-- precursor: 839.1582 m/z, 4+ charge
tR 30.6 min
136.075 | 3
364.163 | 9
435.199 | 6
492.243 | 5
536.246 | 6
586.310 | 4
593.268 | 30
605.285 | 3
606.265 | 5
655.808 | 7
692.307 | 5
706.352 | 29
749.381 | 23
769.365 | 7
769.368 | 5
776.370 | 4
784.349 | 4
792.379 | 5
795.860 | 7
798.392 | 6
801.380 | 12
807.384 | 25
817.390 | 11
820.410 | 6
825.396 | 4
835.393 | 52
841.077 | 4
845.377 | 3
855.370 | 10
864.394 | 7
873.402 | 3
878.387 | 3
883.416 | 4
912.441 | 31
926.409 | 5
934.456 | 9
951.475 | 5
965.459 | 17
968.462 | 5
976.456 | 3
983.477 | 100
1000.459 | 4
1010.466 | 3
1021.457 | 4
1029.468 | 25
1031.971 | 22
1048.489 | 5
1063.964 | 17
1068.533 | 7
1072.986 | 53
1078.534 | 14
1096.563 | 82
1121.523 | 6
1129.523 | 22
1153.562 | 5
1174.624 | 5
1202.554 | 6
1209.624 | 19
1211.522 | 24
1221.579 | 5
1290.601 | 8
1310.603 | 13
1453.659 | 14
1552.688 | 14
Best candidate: KSQIEYYALLSGSSVHHYAGNNVELGTAC[+57.0215]GK 0.99
Mods: carbamidomethylation on C29; Calculated mass: 3352.6146 Da; Error: -3.3 ppm; Intensity explained: 76%; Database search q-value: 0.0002; Protein: Ribosomal protein eL8/eL30/eS12/Gadd45 domain-containing protein (PPAR00522_LOCUS7773, A0A7S0YE62); Neutral mass: 3352.604 Da; Order not fixed by the main ion series: K1-E5, G12-V15, A19-N21, C29-K31
Fragment assignments: y3 at 364.16; y4 at 435.20; y5 at 536.25; y6 at 593.27; y7 at 706.35; y8 at 835.39; y9 at 934.46; y10 at 1048.49; y13 at 1290.60; y14 at 1453.66; y15 2+ at 795.86; y16 2+ at 864.39; y20 2+ at 1029.47; y21 2+ at 1072.99; y22 2+ at 1129.52; y24 2+ at 1221.58; b5 at 586.31; b6 at 749.38; b7 at 912.44; b8 at 983.48; b8 2+ at 492.24; b9 at 1096.56; b10 at 1209.62; b21 2+ at 1153.56; b21 3+ at 769.37; b22 3+ at 807.38; b24 3+ at 883.42; y8-H2O at 817.39; y12-NH3 at 1202.55; y21-H2O 2+ at 1063.96; b8-H2O at 965.46; b9-H2O at 1078.53; imm. Y at 136.08

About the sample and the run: The sample under study is from Polytomella sp. SAG 198.80. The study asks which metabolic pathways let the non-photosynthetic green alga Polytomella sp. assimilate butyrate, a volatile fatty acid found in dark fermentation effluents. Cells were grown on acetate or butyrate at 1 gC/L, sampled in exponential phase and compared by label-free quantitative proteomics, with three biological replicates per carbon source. Sample details: strain: SAG 198.80; material: cells; medium: HBP medium with butyrate (1 gC/L); time: exponential growth phase. Digestion of the proteins employed trypsin. Mass spectrometer: Q Exactive HF.